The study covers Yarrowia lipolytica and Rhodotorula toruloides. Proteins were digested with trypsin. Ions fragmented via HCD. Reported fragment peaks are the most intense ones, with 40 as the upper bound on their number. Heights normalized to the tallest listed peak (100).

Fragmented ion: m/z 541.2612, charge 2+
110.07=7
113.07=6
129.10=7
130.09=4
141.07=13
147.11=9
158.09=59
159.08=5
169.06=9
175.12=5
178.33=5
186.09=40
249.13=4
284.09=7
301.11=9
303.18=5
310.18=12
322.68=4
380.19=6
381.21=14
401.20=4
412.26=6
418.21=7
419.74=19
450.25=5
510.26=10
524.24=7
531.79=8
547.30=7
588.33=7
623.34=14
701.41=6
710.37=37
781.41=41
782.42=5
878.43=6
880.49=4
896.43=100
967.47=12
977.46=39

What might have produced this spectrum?
NADASLEAYK
Estimated probability: 0.99

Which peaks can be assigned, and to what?
  147.11 y1
  310.18 y2
  381.21 y3
  510.26 y4
  623.34 y5
  710.37 y6
  781.41 y7
  896.43 y8
  967.47 y9
  186.09 b2
  301.11 b3
  129.10 y1-H2O
  130.09 y1-NH3
  878.43 y8-H2O
  169.06 b2-NH3
  284.09 b3-NH3
  158.09 a2
  141.07 int(AS-H2O)
  159.08 int(AS)
  401.20 int(ASLE)

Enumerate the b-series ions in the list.
b2 and b3.

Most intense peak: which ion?
The peak at m/z 896.43 is the ion y8, which here means the last 8 residues (DASLEAYK), charge 1+.

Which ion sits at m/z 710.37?
The peak at m/z 710.37 is y6: the last 6 residues (SLEAYK), charge 1+.

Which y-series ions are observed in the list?
y1, y2, y3, y4, y5, y6, y7, y8 and y9.